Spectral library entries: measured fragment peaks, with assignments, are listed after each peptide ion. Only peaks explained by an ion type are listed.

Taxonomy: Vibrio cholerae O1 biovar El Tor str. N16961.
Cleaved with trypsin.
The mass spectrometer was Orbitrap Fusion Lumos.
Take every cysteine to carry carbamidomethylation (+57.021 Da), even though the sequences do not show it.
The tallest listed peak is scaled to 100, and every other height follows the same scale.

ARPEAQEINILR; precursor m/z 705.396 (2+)
<peaks>
101.0706:9 [Q immonium]
175.1197:53 [y1]
211.1199:52 [b2-17]
228.1486:27 [b2]
271.1764:10 [y2-17]
341.2190:86 [internal INI]
454.2422:10 [b4]
505.2563:11 [b9^2+]
591.8280:27 [y10^2+]
628.4133:13 [y5]
661.3574:9 [y11-17^2+]
696.3922:10 [precursor-18^2+]
782.3892:19 [b7]
895.4626:11 [b8]
956.5548:29 [y8]
1009.5049:22 [b9]
1122.5892:12 [b10]
1182.6479:100 [y10]
1207.6737:9 [a11]
1235.6844:19 [b11]
</peaks>
Certainty: 99%

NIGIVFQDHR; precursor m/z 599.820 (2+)
<peaks>
101.0710:6 [Q immonium]
110.0715:8 [H immonium]
120.0812:12 [F immonium]
143.1185:8 [internal IG-28]
171.1129:5 [internal IG]
175.1191:26 [y1]
200.1396:83 [a2]
211.1086:4 [b2-17]
228.1346:47 [b2]
285.1557:30 [b3]
312.1784:45 [y2]
370.2475:5 [a4]
398.2415:6 [b4]
401.2068:6 [y6^2+]
427.2067:4 [y3]
486.2590:15 [y8^2+]
555.2597:9 [y4]
702.3331:41 [y5]
801.4008:56 [y6]
914.4852:15 [y7]
954.4802:8 [y8-17]
971.5081:100 [y8]
</peaks>
Certainty: 99%